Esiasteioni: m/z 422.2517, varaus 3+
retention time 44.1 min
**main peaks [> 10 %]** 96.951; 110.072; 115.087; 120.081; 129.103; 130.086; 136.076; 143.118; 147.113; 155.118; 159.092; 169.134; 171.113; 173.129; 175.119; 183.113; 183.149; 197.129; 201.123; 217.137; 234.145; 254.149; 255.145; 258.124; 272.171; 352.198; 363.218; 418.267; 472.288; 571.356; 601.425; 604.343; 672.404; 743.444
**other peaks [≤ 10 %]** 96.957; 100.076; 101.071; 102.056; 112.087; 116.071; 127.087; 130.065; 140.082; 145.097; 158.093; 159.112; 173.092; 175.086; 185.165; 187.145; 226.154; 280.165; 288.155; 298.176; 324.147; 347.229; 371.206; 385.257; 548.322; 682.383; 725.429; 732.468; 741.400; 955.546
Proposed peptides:
#1 IPVTLHWALSK (very strong, 99%)
Formula: C61H97N15O14
Calculated mass: 1263.7339 Da
Precursor mass error: -0.5 ppm
Share of listed intensity explained: 23%
Cleavages seen: 6 of 10
Measured neutral mass: 1263.733 Da
Residues the ladder does not order: I1-L5
Ion assignments: 110.072 -> immonium H, 129.103 -> y1-H2O, 130.086 -> y1-NH3, 147.113 -> y1, 159.092 -> immonium W, 183.149 -> a2, 201.123 -> y4-NH3++, 234.145 -> y2, 347.229 -> y3, 371.206 -> y6++, 418.267 -> y4, 604.343 -> y5, 741.400 -> y6

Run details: Protease used: trypsin. Fragmented using HCD.